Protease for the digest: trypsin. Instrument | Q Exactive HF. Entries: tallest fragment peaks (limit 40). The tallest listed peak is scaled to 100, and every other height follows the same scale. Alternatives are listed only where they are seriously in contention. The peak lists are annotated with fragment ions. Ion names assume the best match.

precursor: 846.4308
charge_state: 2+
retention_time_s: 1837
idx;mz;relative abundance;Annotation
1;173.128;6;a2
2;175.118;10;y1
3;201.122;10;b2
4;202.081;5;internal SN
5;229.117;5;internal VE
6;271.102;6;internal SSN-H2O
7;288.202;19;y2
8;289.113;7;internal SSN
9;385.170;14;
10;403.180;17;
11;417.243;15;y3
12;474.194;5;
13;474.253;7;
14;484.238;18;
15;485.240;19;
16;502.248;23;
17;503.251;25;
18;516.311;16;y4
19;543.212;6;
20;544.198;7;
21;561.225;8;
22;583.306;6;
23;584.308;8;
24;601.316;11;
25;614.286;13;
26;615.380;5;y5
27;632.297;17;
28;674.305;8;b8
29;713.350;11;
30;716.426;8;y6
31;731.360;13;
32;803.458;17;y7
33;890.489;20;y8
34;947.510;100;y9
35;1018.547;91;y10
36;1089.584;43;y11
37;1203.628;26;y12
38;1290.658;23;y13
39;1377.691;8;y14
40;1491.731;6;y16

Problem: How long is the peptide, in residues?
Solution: A total of 18 residues.

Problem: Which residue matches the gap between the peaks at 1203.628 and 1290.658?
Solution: That is a gap of 87.030, so it matches serine (S) (residue mass 87.032).

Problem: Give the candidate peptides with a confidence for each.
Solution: {"ISGGSSNAAGSSTVVELR": "99%"}

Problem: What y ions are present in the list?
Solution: y1, y2, y3, y4, y5, y6, y7, y8, y9, y10, y11, y12, y13, y14 and y16.

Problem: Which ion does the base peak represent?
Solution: Ion y9 is the peak at m/z 947.510: the last 9 residues (GSSTVVELR), charge 1+.

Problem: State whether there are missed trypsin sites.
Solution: It has none.

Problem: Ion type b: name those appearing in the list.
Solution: b2 and b8.